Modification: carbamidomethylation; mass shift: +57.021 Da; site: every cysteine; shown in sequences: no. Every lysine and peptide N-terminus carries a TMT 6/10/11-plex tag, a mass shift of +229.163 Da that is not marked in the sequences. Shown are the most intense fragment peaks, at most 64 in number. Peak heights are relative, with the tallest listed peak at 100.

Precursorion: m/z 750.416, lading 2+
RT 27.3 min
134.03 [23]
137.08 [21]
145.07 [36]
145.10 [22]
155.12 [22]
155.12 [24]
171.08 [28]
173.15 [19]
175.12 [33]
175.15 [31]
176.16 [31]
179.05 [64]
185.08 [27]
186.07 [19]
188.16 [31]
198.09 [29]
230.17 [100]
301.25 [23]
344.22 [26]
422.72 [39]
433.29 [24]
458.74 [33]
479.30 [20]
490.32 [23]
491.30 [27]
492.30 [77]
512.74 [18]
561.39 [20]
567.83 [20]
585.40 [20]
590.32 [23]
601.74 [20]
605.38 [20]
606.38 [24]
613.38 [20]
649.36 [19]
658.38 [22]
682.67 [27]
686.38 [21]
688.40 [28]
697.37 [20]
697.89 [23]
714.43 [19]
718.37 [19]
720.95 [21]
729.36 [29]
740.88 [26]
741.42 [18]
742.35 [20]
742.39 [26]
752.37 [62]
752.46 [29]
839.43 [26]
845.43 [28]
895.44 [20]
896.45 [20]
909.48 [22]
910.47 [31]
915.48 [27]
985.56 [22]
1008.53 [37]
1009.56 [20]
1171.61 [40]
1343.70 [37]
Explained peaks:
m/z 433.29: y2 +GK
m/z 490.32: y3 +G
m/z 895.44: y7
m/z 1008.53: y8 +I
m/z 1171.61: y9 +Y
m/z 492.30: b2 +VY
m/z 605.38: b3 +I
m/z 909.48: b6 +GSC
m/z 301.25: a1
m/z 741.42: prec-H2O^2+
m/z 230.17: whole tag
m/z 896.45: y7 isotope
Best candidate: VYIGSCTGGK
Conf.: confident
Molecular formula: C60[13C]8H112N14[15N]2O19S | Share of listed intensity explained: 24% | Bonds covered: 6 of 9 | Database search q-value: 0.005 | Measured neutral mass: 1498.817 Da

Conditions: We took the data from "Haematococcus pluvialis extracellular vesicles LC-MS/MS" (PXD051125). Conditions of this sample: organism: Haematococcus pluvialis; material: extracellular vesicles from culture medium; treatment: high light (350 µmol/m2/s) and sodium acetate (45 mM) stress; extract: exosome protein extraction kit, tryptic peptides; method: TMT labelling, HPLC fractionation, LC-MS/MS. The peptides come from proteins digested with trypsin.